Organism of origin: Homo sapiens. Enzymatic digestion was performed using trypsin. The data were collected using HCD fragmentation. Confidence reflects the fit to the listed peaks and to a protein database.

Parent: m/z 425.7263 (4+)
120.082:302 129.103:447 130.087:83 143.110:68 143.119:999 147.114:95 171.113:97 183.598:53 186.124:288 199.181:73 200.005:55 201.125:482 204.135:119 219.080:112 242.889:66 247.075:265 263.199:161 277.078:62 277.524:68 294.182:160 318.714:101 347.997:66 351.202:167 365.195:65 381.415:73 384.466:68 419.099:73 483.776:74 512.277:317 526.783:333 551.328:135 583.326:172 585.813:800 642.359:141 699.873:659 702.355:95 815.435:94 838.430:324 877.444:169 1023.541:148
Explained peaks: a2 = 143.119 | y10++ = 585.813 | y12++ = 699.873 | y1-H2O = 129.103 | y7 = 838.430 | y9++ = 512.277 | imm(F) = 120.082 | internal-GK = 186.124 | internal-MD = 247.075 | y2 = 294.182 | y9 = 1023.541 | y11++ = 642.359 | internal-MD-CO = 219.080 | b2 = 171.113 | y1 = 147.114 | y1-NH3 = 130.087
ID: GLMDIFGKGKETEFK (99%)
Mods: none; Formula: C77H122N18O23S; Precursor error: +6.5 ppm; Protein match: Ras association domain-containing protein 8 (RASSF8, Q8NHQ8); Species: Homo sapiens